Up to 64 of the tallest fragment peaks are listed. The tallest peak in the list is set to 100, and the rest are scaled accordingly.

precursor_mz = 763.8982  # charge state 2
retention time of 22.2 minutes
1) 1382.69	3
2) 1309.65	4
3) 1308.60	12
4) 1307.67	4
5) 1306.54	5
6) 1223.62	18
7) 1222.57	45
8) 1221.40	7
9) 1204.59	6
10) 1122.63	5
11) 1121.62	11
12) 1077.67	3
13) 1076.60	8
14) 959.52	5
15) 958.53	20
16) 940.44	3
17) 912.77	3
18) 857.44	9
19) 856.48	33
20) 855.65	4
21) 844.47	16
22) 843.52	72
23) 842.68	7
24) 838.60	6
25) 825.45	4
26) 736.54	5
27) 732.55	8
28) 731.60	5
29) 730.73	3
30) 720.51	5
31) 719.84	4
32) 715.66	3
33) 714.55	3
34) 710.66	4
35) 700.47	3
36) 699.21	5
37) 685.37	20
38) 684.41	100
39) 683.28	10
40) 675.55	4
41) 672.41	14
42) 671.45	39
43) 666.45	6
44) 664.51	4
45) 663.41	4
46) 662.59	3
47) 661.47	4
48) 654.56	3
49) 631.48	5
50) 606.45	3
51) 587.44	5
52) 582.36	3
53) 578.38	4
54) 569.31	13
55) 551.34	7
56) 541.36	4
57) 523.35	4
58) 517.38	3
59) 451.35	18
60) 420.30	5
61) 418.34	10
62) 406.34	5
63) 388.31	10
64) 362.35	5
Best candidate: (itraq8)-TYDGDGYK(itraq8), very strong
Modifications: an iTRAQ 8-plex tag on the N-terminus and an iTRAQ 8-plex tag on K8; Elemental formula: C54[13C]14H103N15[15N]2O22; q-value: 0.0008; Source protein: Diphosphoinositol polyphosphate phosphohydrolase 1 (Nudt3, Q566C7); Location: 11-18; Precursor neutral mass: 1525.782 Da
Fragment annotation: b_1+ at 406.34 | y_1+ at 451.35 | a_2+ at 541.36 | b_2-H2O+ at 551.34 | b_2+ at 569.31 | b_3-H2O+ at 666.45 | y_3+ at 671.45 | y_3+ M+1 at 672.41 | b_3+ at 684.41 | b_3+ M+1 at 685.37 | y_5-H2O+ at 825.45 | y_5+ at 843.52 | y_5+ M+1 at 844.47 | b_5+ at 856.48 | b_5+ M+1 at 857.44 | y_6-H2O+ at 940.44 | y_6+ at 958.53 | y_6+ M+1 at 959.52 | b_7+ at 1076.60 | b_7+ M+1 at 1077.67 | y_7+ at 1121.62 | y_7+ M+1 at 1122.63

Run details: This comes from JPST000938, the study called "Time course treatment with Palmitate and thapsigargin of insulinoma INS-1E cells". In terms of species, the sample is from Rattus rattus. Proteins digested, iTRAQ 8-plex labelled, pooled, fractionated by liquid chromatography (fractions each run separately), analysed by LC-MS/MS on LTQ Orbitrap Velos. The sample: material: INS-1E insulinoma cells; strain: INS-1E. For digestion, trypsin was used. For these measurements the instrument was LTQ Orbitrap Velos and fragmentation was done by CID. Low-resolution MS/MS; allow 0.5 m/z on fragment masses.